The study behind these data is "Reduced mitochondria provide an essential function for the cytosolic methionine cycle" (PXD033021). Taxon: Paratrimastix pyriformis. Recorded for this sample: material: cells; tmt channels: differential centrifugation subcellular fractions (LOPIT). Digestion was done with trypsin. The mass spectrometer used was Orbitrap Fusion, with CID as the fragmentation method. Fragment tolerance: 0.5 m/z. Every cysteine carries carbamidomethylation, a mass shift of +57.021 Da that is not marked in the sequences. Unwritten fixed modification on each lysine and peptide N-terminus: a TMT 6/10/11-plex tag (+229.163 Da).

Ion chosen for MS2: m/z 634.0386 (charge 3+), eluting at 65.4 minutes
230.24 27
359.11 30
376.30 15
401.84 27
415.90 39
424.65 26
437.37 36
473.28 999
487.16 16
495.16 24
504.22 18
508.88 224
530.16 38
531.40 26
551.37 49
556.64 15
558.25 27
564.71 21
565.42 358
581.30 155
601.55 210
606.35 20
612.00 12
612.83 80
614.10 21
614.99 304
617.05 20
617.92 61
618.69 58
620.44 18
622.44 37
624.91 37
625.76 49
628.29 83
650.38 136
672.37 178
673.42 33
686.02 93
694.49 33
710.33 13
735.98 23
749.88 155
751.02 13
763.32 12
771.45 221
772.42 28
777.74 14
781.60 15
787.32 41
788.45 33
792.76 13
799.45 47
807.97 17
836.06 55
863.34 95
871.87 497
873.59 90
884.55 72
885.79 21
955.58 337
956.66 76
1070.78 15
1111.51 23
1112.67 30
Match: EKNDALVAAQVQR
Confidence: 0.99
Molecular formula: C76[13C]8H144N22[15N]2O25
Calculated mass: 1899.0944 Da
Error: -0.2 ppm
Protein: Myosin-2 heavy chain (PAPYR_185, A0ABQ8UV24)
Observed mass: 1899.094 Da
Residues whose order the peaks leave open: E1-N3
Fragment assignments: 415.90 is b3^2, 473.28 is b4^2, 508.88 is b5^2, 565.42 is b6^2, 601.55 is y5, 614.99 is b7^2, 628.29 is precursor-H2O^3, 650.38 is b8^2, 672.37 is y6, 673.42 is y6 iso1, 686.02 is b9^2, 749.88 is b10^2, 771.45 is y7 or y12^2, 799.45 is b11^2, 863.34 is b12^2, 884.55 is y8, 955.58 is y9, 956.66 is y9 iso1, 1112.67 is b6-NH3